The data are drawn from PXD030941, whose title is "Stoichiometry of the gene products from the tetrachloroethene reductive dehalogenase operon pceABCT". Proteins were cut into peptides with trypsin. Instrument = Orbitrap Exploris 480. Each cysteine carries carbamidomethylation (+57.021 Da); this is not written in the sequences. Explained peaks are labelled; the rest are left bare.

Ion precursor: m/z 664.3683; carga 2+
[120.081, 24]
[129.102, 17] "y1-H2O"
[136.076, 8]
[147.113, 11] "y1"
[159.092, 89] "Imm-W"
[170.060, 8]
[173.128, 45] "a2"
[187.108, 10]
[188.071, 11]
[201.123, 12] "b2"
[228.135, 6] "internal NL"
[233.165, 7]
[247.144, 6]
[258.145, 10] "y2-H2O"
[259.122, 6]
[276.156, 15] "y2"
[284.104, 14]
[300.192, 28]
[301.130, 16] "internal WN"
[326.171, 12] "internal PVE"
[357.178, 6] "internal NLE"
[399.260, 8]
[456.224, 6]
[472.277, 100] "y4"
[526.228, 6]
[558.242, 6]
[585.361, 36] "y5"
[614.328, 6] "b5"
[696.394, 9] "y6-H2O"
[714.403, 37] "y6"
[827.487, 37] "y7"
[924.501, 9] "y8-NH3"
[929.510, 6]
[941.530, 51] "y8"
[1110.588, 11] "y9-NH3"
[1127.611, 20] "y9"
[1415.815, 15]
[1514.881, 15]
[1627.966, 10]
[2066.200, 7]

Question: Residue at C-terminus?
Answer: Lysine [K].

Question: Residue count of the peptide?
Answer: The peptide has 11 residues.

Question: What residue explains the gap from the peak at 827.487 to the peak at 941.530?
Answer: A difference of 114.043 is observed; it matches asparagine (N), residue mass 114.043.

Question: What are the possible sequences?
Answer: SLWNLELPVEK
Conf.: high, 99%
Other possibilities: none found
Further peaks fit a co-eluting peptide: FAELKPAATVIVATVRALKMNGGVAK, charge 4, m/z 664.64; its peaks: b9 929.510, y14 1415.815, y15 1514.881, y16 1627.966